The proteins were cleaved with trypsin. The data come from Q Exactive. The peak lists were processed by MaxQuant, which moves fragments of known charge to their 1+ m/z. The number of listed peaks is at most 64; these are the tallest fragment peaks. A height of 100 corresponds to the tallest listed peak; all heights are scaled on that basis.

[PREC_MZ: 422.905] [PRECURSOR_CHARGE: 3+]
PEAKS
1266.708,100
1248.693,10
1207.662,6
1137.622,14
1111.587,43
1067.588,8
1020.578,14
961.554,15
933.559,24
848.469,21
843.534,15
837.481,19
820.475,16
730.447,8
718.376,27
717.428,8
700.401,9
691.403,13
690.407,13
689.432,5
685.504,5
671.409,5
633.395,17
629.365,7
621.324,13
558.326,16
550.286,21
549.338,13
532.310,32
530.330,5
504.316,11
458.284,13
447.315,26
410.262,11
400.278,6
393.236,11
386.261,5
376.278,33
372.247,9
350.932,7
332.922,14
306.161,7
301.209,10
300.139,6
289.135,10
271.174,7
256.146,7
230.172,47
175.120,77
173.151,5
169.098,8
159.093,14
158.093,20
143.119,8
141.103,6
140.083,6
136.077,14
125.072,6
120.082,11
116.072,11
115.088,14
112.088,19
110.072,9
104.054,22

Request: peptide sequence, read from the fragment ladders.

The precursor at m/z 422.905, charge 3+, has a neutral mass of 1265.693 Da.

y-ion series, C-terminus onward, starting at 19.018 (water plus a proton):
y1 175.120: +156.102 = R
y2 306.161: +131.041 = M
y4 550.286: +244.125 = a mass that would fit F + P, or L/I + M
y5 621.324: +71.038 = A
y6 718.376: +97.052 = P
The whole peptide (MH+) lies 548.32 above the last y ion, matching a mass that would fit R + Y, after taking off the terminal +229.16

We read the b series from the N-terminus, starting from a proton (1.007):
b1 393.236: +392.229 = Y with the terminal +229.16
b2 549.338: +156.102 = R
b4 717.428: +168.090 = a mass that would fit A + P
b5 848.469: +131.041 = M
b6 961.554: +113.085 = L/I
Gap between the last b ion and the whole peptide (MH+, less water): 287.14 = a mass that would fit M + R, or T + W

The peptide comes out as [TMT6plex]-YRPAMLMR, calculated mass 1265.694 Da. The mass differences alone cannot distinguish L from I.

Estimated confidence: confident, 99%
Assigned peaks: immonium M (104.054) | immonium R-NH3 (112.088) | immonium Y (136.077) | y1-NH3 (158.093) | y1 (175.120) | tag ion (230.172) | y2-NH3 (289.135) | int. PAM (300.139) | y2 (306.161) | b1 (393.236) | b2-NH3 (532.310) | b2 (549.338) | y4 (550.286) | y5 (621.324) | b3-NH3 (629.365) | a4 (689.432) | b4-NH3 (700.401) | b4 (717.428) | y6 (718.376) | a5 (820.475) | b5 (848.469) | a6 (933.559) | b6 (961.554) | precursor (1266.708)